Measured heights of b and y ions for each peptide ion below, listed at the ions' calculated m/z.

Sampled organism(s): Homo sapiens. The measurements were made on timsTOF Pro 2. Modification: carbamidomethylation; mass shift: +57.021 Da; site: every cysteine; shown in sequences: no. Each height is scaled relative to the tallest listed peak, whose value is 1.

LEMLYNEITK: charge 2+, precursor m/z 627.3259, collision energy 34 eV
1140.561 ... 0.585 <y9>
1107.539 ... 0.723 <b9>
1011.518 ... 0.874 <y8>
880.477 ... 0.981 <y7>
767.393 ... 0.805 <y6>
650.322 ... 0.340 <b5>
604.330 ... 0.623 <y5>
490.287 ... 1.000 <y4>
487.258 ... 0.906 <b4>
374.174 ... 0.572 <b3>
361.245 ... 0.893 <y3>
243.134 ... 0.937 <b2>

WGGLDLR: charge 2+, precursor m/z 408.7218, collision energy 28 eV
630.357 ... 1.000 <y6>
573.336 ... 0.694 <y5>
516.314 ... 0.524 <y4>
403.230 ... 0.524 <y3>
288.203 ... 0.424 <y2>

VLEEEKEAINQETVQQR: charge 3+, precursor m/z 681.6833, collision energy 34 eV
1283.648 ... 0.164 <b11>
1186.617 ... 0.328 <y10>
1041.546 ... 0.571 <b9>
1002.496 ... 0.471 <y8>
928.462 ... 0.538 <b8>
915.945 ... 0.588 <y15^2>
888.453 ... 0.315 <y7>
857.425 ... 0.601 <b7>
851.424 ... 0.714 <y14^2>
760.395 ... 1.000 <y6>
728.383 ... 0.286 <b6>
722.381 ... 0.378 <y12^2>
642.328 ... 0.323 <b11^2>
631.352 ... 0.399 <y5>
530.305 ... 0.735 <y4>
501.752 ... 0.618 <y8^2>
464.735 ... 0.748 <b8^2>
431.236 ... 0.416 <y3>

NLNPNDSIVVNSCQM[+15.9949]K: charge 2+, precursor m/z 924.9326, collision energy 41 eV
1507.688 ... 0.155 <y13>
1181.565 ... 0.174 <y10>
1066.553 ... 0.317 <b10>
981.449 ... 1.000 <y8>
967.484 ... 0.340 <b9>
882.381 ... 0.626 <y7>
868.416 ... 0.396 <b8>
783.312 ... 0.208 <y6>
755.332 ... 0.476 <b7>
669.269 ... 0.623 <y5>
342.177 ... 0.785 <b3>
228.134 ... 0.868 <b2>

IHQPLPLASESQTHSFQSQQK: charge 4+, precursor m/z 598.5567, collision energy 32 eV
1090.528 ... 0.337 <y9>
901.937 ... 0.463 <y16^2>
853.411 ... 0.748 <y15^2>
852.421 ... 0.322 <y7>
799.482 ... 0.737 <b7>
796.869 ... 1.000 <y14^2>
770.399 ... 0.222 <b14^2>
765.389 ... 0.219 <y6>
761.350 ... 0.944 <y13^2>
717.834 ... 0.348 <y12^2>
686.398 ... 0.378 <b6>
653.313 ... 0.600 <y11^2>
651.346 ... 0.300 <b12^2>
589.346 ... 0.507 <b5>
490.262 ... 0.615 <y4>
476.262 ... 0.467 <b4>
379.209 ... 0.530 <b3>
343.703 ... 0.567 <b6^2>
295.176 ... 0.559 <b5^2>
238.634 ... 0.733 <b4^2>

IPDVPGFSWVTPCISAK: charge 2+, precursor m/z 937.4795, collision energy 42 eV
875.466 ... 0.494 <y8>
776.397 ... 0.930 <y7>
726.382 ... 0.833 <b7>
675.349 ... 1.000 <y6>
425.239 ... 0.840 <b4>
326.171 ... 0.885 <b3>

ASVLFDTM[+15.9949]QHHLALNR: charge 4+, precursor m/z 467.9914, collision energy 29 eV
988.544 ... 0.176 <y8>
860.485 ... 0.448 <y7>
806.407 ... 0.451 <y13^2>
749.865 ... 0.376 <y12^2>
723.426 ... 1.000 <y6>
676.330 ... 0.806 <y11^2>
642.296 ... 0.500 <b11^2>
586.367 ... 0.293 <y5>
473.283 ... 0.374 <y4>
430.746 ... 0.596 <y7^2>
402.246 ... 0.398 <y3>

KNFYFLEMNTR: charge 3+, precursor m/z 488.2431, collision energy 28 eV
1073.512 ... 0.017 <b8>
1073.508 ... 0.017 <y8>
942.472 ... 0.055 <b7>
910.445 ... 0.014 <y7>
813.429 ... 0.118 <b6>
763.377 ... 0.149 <y6>
700.345 ... 0.436 <b5>
650.293 ... 1.000 <y5>
553.277 ... 0.281 <b4>
537.260 ... 0.029 <b8^2>
537.258 ... 0.028 <y8^2>
521.250 ... 0.550 <y4>
471.740 ... 0.020 <b7^2>
455.726 ... 0.029 <y7^2>
407.218 ... 0.019 <b6^2>
390.214 ... 0.271 <b3>
390.210 ... 0.339 <y3>
382.192 ... 0.039 <y6^2>
276.167 ... 0.041 <y2>
243.145 ... 0.037 <b2>

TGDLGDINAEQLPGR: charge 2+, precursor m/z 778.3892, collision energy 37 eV
1397.702 ... 0.385 <y13>
1324.638 ... 0.307 <b13>
1227.585 ... 0.172 <b12>
1169.591 ... 0.479 <y11>
1114.501 ... 0.114 <b11>
1112.569 ... 0.266 <y10>
997.543 ... 0.429 <y9>
986.443 ... 0.371 <b10>
884.458 ... 0.072 <y8>
857.400 ... 0.241 <b9>
786.363 ... 0.186 <b8>
770.416 ... 0.360 <y7>
699.378 ... 0.344 <y6>
672.320 ... 0.327 <b7>
570.336 ... 0.169 <y5>
559.236 ... 0.479 <b6>
444.209 ... 0.324 <b5>
442.277 ... 0.435 <y4>
387.187 ... 0.385 <b4>
329.193 ... 1.000 <y3>
274.103 ... 0.039 <b3>
232.140 ... 0.363 <y2>

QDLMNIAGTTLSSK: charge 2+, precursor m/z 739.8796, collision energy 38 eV
1350.693 ... 0.198 <y13>
1245.614 ... 0.123 <b12>
1235.666 ... 0.292 <y12>
1122.582 ... 0.287 <y11>
991.542 ... 0.535 <y10>
877.499 ... 0.138 <y9>
786.381 ... 0.198 <b7>
764.415 ... 1.000 <y8>
715.344 ... 0.187 <b6>
693.378 ... 0.637 <y7>
636.356 ... 0.224 <y6>
602.260 ... 0.200 <b5>
535.309 ... 0.180 <y5>
488.217 ... 0.360 <b4>
434.261 ... 0.178 <y4>
357.177 ... 0.415 <b3>
321.177 ... 0.061 <y3>
244.093 ... 0.371 <b2>

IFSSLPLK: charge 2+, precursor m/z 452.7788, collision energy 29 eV
791.466 ... 0.836 <y7>
644.398 ... 0.686 <y6>
557.366 ... 0.386 <y5>
470.334 ... 0.100 <y4>
435.224 ... 0.296 <b4>
357.250 ... 0.761 <y3>
261.160 ... 0.404 <b2>
260.197 ... 1.000 <y2>